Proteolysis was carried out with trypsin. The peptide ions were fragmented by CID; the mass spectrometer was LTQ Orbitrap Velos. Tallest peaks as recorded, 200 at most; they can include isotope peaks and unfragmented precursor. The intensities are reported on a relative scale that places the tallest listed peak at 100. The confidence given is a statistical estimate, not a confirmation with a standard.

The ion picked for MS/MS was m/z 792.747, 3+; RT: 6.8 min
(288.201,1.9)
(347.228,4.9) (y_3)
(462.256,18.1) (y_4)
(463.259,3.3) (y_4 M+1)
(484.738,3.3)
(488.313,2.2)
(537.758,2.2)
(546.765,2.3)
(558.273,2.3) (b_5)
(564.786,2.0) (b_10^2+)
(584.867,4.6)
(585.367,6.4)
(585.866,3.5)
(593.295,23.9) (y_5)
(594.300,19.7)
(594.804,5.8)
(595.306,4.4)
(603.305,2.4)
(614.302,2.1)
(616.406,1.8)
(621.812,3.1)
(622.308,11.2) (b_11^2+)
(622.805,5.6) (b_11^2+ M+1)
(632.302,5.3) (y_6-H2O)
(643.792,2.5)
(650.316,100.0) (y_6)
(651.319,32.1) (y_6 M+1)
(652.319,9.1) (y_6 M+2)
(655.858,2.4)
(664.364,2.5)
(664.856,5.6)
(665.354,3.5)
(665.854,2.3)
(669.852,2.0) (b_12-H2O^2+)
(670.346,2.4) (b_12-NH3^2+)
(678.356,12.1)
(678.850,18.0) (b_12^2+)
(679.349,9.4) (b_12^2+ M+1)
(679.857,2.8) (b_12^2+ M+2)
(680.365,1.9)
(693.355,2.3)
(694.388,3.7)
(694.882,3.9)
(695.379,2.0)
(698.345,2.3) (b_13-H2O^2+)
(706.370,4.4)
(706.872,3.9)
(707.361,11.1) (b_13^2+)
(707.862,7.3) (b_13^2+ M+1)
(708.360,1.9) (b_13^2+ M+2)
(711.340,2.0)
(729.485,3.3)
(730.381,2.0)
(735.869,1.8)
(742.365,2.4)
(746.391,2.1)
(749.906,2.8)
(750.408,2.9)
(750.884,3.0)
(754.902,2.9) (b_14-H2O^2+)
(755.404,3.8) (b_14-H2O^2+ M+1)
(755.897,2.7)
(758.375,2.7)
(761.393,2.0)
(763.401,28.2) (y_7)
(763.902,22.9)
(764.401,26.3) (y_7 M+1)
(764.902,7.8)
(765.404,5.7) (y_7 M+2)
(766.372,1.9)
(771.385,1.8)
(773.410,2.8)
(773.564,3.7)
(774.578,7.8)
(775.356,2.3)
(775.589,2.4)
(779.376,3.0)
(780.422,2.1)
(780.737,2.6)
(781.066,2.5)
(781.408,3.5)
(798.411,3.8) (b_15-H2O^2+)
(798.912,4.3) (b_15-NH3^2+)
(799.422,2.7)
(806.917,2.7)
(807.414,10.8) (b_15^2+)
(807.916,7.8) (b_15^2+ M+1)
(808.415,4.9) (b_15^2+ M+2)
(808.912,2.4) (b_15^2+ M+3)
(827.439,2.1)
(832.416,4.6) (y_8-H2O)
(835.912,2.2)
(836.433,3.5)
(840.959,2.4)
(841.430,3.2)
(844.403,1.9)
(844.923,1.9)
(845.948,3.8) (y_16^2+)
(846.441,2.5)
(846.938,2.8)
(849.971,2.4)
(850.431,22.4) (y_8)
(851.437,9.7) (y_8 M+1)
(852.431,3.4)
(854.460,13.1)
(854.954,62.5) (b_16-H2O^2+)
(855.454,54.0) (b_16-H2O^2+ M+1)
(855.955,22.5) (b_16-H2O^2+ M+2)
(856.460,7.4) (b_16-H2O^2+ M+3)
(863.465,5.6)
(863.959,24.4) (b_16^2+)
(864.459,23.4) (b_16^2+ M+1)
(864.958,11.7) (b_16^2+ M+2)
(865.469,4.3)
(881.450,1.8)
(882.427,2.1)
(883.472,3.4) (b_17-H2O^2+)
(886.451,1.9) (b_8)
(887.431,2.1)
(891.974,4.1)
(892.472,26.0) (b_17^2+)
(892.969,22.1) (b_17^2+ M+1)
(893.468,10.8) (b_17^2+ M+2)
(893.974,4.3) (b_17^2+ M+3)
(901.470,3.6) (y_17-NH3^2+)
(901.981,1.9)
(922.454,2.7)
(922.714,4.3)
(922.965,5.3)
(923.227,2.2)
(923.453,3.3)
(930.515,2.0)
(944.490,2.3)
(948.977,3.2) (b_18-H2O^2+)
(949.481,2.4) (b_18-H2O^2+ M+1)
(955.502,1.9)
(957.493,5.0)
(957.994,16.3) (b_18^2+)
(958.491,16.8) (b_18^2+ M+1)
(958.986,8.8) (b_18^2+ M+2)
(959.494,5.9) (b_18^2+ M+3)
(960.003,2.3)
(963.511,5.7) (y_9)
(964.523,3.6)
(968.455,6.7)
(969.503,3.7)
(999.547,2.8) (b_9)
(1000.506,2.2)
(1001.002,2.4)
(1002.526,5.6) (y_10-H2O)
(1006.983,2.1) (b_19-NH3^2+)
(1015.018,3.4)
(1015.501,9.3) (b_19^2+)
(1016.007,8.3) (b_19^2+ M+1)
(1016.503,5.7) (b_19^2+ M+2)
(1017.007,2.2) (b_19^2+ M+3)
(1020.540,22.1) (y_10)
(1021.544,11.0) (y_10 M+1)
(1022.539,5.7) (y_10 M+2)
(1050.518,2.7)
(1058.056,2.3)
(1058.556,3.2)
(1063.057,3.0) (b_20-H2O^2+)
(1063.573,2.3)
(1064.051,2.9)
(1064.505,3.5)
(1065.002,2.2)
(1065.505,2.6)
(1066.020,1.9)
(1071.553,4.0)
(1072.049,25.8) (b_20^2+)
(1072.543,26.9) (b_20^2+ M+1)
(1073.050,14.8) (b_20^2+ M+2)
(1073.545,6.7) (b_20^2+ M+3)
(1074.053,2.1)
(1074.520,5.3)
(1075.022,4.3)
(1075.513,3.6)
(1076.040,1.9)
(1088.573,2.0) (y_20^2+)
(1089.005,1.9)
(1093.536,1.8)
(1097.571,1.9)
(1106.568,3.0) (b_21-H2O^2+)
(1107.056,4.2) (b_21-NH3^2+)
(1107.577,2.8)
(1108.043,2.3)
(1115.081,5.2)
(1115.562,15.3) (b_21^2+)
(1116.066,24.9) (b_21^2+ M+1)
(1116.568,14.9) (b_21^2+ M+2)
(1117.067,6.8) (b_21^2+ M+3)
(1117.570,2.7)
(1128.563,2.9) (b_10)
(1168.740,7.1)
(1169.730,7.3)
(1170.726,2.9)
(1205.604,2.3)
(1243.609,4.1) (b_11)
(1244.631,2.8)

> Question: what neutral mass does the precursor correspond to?
2375.219 Da = 3 × (m/z − 1.00728).

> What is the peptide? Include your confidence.
SLDEIKEALEN(deam)IGLSLGMDLSK - 95%

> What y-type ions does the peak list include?
y3, y4, y5, y6, y7, y8, y9, y10, y16 and y20.